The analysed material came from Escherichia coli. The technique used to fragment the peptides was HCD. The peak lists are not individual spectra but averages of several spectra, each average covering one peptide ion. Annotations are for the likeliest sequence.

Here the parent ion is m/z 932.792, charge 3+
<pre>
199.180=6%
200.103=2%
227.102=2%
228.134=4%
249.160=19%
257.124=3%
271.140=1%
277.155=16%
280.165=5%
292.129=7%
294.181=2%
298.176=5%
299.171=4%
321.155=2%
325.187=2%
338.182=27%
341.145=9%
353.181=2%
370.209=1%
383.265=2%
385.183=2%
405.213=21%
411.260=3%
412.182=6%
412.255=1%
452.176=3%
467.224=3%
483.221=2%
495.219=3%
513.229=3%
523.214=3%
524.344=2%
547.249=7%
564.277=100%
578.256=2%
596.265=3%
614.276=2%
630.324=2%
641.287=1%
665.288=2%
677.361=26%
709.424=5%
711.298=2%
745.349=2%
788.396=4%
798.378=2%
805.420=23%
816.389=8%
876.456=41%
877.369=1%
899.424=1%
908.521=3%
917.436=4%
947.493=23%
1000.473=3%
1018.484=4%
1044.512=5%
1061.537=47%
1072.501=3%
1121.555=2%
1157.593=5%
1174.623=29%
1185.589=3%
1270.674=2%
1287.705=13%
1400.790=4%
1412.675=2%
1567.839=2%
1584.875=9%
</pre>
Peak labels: 564.277 -> y4 | 1061.537 -> y9 | 876.456 -> y7 | 1174.623 -> y10 | 338.182 -> y2 | 677.361 -> y5 | 805.420 -> y6 | 947.493 -> y8 | 405.213 -> b3 | 249.160 -> a2 | 277.155 -> b2 | 1287.705 -> y11 | 341.145 -> int PQD | 1584.875 -> y14 | 816.389 -> b7 | 547.249 -> y4-NH3 | 292.129 -> int YQ | 412.182 -> int PQDA | 280.165 -> int PSL-H2O | 1044.512 -> y9-NH3 | 1157.593 -> y10-NH3 | 298.176 -> int PSL | 299.171 -> int LNA | 788.396 -> y6-NH3 | 1400.790 -> y12 | 228.134 -> int LN | 917.436 -> b8 | 1000.473 -> b9-H3PO4 | 257.124 -> int NAA | 513.229 -> int PQDAT | 467.224 -> y3 | 411.260 -> int PSLI | 745.349 -> b6 | 200.103 -> int AQ | 1270.674 -> y11-NH3 | 630.324 -> b5 | 798.378 -> b7-H2O | 321.155 -> y2-NH3 | 385.183 -> int NAAQ | 1567.839 -> y14-NH3 | 227.102 -> int PE | 524.344 -> int PSLIL | 370.209 -> int LNAA | 899.424 -> b8-H2O | 271.140 -> int AAQ | 412.255 -> int ILNA
Candidate: LYQPQDATT[Phospho]NPSLILNAAQIPEYR - fair; alternatively LYQPQDAT[Phospho]TNPSLILNAAQIPEYR - speculative; alternatively LYQPQDATTNPS[Phospho]LILNAAQIPEYR - speculative
The doubt is over which residue is modified.
Protein's organism: Escherichia coli